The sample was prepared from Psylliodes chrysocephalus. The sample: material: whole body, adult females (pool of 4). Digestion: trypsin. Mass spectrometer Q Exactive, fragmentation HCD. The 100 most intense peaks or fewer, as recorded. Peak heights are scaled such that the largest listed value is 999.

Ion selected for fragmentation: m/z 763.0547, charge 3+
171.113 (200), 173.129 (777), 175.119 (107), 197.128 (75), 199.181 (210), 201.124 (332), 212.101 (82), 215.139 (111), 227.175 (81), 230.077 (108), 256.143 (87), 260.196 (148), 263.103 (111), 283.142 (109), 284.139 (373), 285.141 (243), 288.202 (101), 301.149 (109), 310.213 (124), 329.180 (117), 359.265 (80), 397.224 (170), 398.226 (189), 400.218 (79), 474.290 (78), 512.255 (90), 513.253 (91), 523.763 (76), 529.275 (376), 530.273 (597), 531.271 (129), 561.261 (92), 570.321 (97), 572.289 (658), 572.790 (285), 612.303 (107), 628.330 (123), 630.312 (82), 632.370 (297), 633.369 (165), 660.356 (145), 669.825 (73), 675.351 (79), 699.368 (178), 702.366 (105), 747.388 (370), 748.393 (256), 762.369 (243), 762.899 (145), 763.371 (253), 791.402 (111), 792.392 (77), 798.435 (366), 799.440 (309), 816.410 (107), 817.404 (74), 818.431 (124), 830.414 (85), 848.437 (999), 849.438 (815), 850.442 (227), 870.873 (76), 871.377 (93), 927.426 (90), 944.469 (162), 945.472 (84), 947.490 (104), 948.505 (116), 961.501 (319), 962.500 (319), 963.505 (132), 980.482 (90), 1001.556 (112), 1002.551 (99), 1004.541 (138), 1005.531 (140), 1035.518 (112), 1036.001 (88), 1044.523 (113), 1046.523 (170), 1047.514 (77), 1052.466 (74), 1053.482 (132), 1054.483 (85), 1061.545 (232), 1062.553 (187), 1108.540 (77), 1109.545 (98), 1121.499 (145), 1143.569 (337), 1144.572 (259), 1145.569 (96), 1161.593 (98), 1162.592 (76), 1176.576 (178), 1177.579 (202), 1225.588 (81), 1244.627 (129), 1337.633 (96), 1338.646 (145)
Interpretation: TVQFSMLHVTPPMASPESLSK [90%]
Modifications: none
Precursor mass error: +1.5 ppm
Explained intensity: 25%
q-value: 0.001
Source protein: Sulfide:quinone oxidoreductase, mitochondrial (PSYICH_LOCUS2567, A0A9P0CJX7)
Neutral mass: 2286.142 Da
Peaks accounted for: [(660.356, "y6"), (747.388, "y7"), (818.431, "y8"), (1046.523, "y10"), (523.763, "y10++"), (1143.569, "y11"), (572.289, "y11++"), (1244.627, "y12"), (201.124, "b2"), (329.180, "b3"), (944.469, "b8"), (1035.518, "y19-NH3++"), (927.426, "b8-NH3"), (173.129, "a2"), (572.790, "y11++ M+1"), (748.393, "y7 M+1"), (945.472, "b8 M+1"), (1144.572, "y11 M+1"), (1145.569, "y11 M+2")]